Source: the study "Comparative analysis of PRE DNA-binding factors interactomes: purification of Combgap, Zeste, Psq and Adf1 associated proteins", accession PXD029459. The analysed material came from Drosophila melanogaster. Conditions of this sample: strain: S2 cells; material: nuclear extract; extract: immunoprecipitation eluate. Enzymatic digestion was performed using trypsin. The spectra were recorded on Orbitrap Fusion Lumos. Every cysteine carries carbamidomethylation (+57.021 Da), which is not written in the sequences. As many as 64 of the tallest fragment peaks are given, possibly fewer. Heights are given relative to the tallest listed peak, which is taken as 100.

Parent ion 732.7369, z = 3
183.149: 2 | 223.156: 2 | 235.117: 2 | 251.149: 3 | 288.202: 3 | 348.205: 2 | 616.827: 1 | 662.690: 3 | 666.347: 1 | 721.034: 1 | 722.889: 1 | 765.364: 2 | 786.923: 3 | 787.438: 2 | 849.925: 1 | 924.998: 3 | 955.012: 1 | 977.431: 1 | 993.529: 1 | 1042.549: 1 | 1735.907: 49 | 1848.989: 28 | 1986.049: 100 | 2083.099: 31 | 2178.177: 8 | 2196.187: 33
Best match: LPHLYQLVVRPDNSFEIR (99%)
Modified residues: none
Chemical formula: C101H158N28O27
Precursor mass error: +1.7 ppm
Backbone bonds with an ion: 6 of 17
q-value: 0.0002
Residues the ladder does not order: Q6-E16, I17-R18
Fragment matches:
183.15	a2
223.16	internal HL-CO
235.12	internal PH
251.15	internal HL
288.20	y2
348.21	b3
662.69	y16(3+)
786.92	y13(2+)
925.00	y15(2+)
993.53	y16(2+)
1735.91	y14
1848.99	y15
1986.05	y16
2083.10	y17
2196.19	p